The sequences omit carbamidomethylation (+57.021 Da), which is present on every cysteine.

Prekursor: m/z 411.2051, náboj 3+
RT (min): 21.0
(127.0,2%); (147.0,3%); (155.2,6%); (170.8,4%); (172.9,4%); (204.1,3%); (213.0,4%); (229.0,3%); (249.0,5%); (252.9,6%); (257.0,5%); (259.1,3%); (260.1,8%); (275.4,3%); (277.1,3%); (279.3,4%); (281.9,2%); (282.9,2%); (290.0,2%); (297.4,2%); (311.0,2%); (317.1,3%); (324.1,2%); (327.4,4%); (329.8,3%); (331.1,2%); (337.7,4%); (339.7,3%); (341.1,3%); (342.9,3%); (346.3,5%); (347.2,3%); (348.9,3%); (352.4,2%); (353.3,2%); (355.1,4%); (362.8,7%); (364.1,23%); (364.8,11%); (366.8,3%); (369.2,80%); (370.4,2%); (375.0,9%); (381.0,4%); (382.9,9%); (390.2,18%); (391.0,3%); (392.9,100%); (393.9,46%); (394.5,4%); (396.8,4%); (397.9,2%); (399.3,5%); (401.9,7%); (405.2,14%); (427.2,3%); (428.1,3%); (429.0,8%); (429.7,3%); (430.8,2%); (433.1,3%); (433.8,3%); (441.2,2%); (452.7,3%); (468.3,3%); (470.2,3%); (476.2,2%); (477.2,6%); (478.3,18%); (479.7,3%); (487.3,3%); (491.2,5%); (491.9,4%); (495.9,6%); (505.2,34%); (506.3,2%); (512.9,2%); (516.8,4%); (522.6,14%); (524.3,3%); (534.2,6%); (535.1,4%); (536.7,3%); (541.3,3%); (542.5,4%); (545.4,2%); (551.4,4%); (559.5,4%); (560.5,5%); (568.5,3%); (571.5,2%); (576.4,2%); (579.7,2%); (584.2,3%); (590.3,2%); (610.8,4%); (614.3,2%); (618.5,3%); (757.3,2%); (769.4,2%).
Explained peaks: b6-H2O²⁺ = 369.2; b4 = 505.2; y7²⁺ = 364.1; b3 = 390.2; y9²⁺ = 478.3; precursor-H2O³⁺ = 405.2; y2 = 204.1; b3 M+1 = 391.0; b2 = 277.1; b4 M+1 = 506.3; y6 = 614.3
Candidate: M(ox)EIDIHTTAGK (very high)
Monoisotopic mass: 1230.5914 Da | Matched intensity: 30% | Backbone bonds with an ion: 5 of 10 | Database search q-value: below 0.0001 | Measured neutral mass: 1230.593 Da

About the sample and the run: The sample was sourced from Cutibacterium granulosum DSM 20700. Protein digestion was performed with trypsin. Fragmentation: CID; instrument: Orbitrap Fusion Lumos. The fragment scans are low resolution (about ±0.5 m/z).